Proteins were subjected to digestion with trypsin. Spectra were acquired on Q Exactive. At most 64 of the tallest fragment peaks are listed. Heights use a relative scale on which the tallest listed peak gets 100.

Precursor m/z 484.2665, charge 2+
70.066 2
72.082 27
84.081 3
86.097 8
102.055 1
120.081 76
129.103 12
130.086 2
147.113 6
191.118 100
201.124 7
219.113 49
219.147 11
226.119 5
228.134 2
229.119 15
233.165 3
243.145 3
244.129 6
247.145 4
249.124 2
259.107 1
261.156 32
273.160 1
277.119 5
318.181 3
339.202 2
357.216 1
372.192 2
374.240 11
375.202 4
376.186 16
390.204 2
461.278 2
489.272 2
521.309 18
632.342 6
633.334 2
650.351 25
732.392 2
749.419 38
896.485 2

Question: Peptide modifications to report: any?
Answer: No, none.

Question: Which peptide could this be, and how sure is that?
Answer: AFVEFLNK
ID confidence: very high

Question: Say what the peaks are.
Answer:
| m/z | ion |
|---|---|
| 191.118 | a2 |
| 120.081 | imm. F |
| 219.113 | b2 |
| 749.419 | y6 |
| 261.156 | y2 |
| 72.082 | imm. V |
| 650.351 | y5 |
| 521.309 | y4 |
| 376.186 | internal-FVE |
| 229.119 | internal-VE |
| 129.103 | y1-H2O |
| 219.147 | internal-FV-CO |
| 374.240 | y3 |
| 86.097 | imm. L/I |
| 201.124 | internal-VE-CO |
| 147.113 | y1 |
| 632.342 | y5-H2O |
| 244.129 | y2-NH3 |
| 277.119 | internal-EF |
| 247.145 | internal-FV |
| 375.202 | internal-FLN |
| 318.181 | b3 |
| 84.081 | imm. K-NH3 |
| 243.145 | y2-H2O |
| 896.485 | y7 |
| 489.272 | internal-VEFL |
| 130.086 | y1-NH3 |
| 390.204 | internal-EFL |
| 228.134 | internal-LN |
| 732.392 | y6-NH3 |
| 372.192 | internal-EFL-H2O |
| 249.124 | internal-EF-CO |
| 357.216 | y3-NH3 |
| 102.055 | imm. E |
| 259.107 | internal-EF-H2O |